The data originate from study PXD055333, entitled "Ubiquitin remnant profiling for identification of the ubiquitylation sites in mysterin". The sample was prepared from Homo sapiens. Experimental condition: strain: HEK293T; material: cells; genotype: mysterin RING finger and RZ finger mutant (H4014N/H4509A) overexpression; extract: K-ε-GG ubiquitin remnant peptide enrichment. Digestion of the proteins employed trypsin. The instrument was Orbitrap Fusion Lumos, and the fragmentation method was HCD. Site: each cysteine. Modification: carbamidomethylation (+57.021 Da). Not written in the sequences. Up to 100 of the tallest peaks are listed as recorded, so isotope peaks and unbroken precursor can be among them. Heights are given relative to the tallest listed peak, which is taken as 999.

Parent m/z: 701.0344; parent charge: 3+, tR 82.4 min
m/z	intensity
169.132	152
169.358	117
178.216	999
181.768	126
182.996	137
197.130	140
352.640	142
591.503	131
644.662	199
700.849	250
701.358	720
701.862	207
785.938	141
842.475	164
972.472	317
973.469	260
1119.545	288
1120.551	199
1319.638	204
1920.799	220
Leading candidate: AVPVGGTTVSLFGK[GG]YGMFR
Estimated confidence: tentative
Fragment annotation:
* 972.472 = y7
* 1119.545 = y8
* 1319.638 = y10
* 973.469 = y7 isotope
* 1120.551 = y8 isotope